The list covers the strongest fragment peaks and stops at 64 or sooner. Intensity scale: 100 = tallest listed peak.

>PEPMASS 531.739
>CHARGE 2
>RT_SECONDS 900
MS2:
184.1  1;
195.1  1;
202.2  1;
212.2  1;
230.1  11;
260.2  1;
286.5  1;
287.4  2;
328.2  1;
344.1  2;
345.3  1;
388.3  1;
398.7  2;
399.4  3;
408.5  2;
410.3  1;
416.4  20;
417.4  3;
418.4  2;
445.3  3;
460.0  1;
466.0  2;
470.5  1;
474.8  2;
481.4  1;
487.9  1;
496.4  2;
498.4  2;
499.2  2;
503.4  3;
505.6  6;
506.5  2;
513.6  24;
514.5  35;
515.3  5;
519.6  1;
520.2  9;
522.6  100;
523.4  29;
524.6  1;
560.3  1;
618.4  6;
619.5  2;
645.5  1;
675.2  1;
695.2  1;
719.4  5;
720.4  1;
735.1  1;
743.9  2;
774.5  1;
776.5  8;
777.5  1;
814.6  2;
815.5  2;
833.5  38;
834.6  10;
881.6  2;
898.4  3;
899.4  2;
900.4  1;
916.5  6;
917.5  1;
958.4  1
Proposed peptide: NDGGTDDQIK
Confidence: high, 99%
Calculated mass: 1061.4625 Da
Matched intensity: 53%
Source protein: Putative cell wall binding repeat-containing protein (SAMN02745229_04032, A0A1M6G673)
Location: 1732-1741
Neutral mass: 1061.463 Da
Order taken from the database: D7-I9
Ion assignments: [(522.6, "prec-H2O(2+)"), (833.5, "y8"), (230.1, "b2"), (834.6, "y8 iso1"), (776.5, "y7"), (618.4, "y5"), (916.5, "b9"), (719.4, "y6"), (445.3, "b5"), (503.4, "y4"), (898.4, "b9-H2O"), (474.8, "y9(2+)"), (815.5, "y8-H2O"), (466.0, "y9-H2O(2+)"), (344.1, "b4"), (619.5, "y5 iso1"), (777.5, "y7 iso1"), (917.5, "b9 iso1"), (720.4, "y6 iso1")]

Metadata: Enzyme: trypsin. These are CID spectra. Expect fragment mass errors of up to 0.5 m/z.